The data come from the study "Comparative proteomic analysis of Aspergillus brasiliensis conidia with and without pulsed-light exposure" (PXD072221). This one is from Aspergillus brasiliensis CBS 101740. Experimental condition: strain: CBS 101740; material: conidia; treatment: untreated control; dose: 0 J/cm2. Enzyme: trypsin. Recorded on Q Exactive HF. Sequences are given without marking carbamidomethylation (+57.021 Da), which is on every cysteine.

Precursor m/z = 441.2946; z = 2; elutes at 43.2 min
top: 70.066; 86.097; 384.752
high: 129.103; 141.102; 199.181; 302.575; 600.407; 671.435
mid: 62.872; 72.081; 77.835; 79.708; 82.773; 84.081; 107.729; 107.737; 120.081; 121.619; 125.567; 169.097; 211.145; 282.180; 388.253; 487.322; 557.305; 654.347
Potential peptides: {"IPALVLQK": "99%"}
PTMs: none; Precursor mass error: +0.1 ppm; Intensity explained: 73%; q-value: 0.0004; Protein match: NADH-ubiquinone oxidoreductase chain 2 (ASPBRDRAFT_79738, A0A1L9U1B7); Residues: 430-437; Taxon: Aspergillus brasiliensis
Identified fragments:
388.253,y3
487.322,y4
600.407,y5
671.435,y6
384.752,y7^2
211.145,b2
282.180,b3
129.103,y1-H2O
141.102,internal PA-CO
169.097,internal PA
70.066,imm(P)
72.081,imm(V)
84.081,imm(K-NH3)
86.097,imm(L/I)